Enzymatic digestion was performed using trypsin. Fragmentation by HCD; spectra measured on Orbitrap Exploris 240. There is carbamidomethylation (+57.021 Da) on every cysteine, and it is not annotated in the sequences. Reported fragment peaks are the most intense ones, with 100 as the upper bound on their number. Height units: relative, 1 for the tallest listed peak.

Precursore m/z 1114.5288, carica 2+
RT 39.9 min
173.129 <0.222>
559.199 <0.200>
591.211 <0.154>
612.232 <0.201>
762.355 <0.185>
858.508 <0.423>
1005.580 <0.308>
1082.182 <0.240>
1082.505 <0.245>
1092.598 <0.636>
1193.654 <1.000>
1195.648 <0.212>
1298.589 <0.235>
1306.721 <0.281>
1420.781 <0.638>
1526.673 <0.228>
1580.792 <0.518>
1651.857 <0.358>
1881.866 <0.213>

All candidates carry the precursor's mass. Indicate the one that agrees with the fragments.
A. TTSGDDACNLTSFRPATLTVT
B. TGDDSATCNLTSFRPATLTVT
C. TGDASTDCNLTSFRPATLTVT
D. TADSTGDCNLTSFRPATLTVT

Best fit: A

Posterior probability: 0.99
Assigned peaks: {"559.199": "b6-H2O", "858.508": "y8", "1005.580": "y9", "1092.598": "y10", "1193.654": "y11", "1306.721": "y12", "1420.781": "y13", "1526.673": "b14", "1580.792": "y14", "1651.857": "y15", "1881.866": "y17"}